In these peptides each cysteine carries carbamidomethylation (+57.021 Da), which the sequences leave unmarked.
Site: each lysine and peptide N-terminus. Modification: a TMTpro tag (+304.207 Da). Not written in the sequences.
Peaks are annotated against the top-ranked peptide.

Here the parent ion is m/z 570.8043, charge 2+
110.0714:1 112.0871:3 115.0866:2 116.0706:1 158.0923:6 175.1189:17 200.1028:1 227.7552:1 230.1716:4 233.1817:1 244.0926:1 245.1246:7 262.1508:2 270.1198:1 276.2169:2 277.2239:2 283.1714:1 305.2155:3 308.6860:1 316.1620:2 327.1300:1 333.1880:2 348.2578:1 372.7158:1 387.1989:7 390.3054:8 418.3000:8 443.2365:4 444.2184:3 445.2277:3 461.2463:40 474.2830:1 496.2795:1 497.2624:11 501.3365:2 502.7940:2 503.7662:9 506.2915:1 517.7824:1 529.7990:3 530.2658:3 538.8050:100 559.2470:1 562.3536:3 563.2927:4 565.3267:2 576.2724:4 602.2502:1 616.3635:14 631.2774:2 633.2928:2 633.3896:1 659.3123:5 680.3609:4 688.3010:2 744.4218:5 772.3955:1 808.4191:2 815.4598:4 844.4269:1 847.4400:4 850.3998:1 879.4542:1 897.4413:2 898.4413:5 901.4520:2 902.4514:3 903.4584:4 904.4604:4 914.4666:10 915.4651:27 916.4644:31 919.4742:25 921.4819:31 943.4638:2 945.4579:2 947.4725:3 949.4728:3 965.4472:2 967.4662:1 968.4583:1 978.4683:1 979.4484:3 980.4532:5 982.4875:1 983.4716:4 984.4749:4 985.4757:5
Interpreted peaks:
mz,ion
112.09,immonium R-NH3
158.09,y1-NH3+
175.12,y1+
245.12,y2-NH3+
262.15,y2+
305.22,intact tag
316.16,y3-NH3+
333.19,y3+
390.31,a1+
418.30,b1+
443.24,y4-H2O+
444.22,y4-NH3+
461.25,y4+
501.34,b2-CH4SO+
538.81,precursor-CH4SO++
559.25,y5-NH3+
576.27,y5+
616.36,b3-CH4SO+
659.31,y6-CH4SO+
680.36,b3+
744.42,b4-CH4SO+
808.42,b4+
815.46,b5-CH4SO+
879.45,b5+
Best hit: LM[Oxidation]DQASR (99%)
Modified residues: oxidation on M2
Matched intensity: 47%

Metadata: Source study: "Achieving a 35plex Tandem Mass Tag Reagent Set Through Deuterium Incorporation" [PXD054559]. Sample from Homo sapiens. Digest: trypsin. Fragmentation technique: HCD.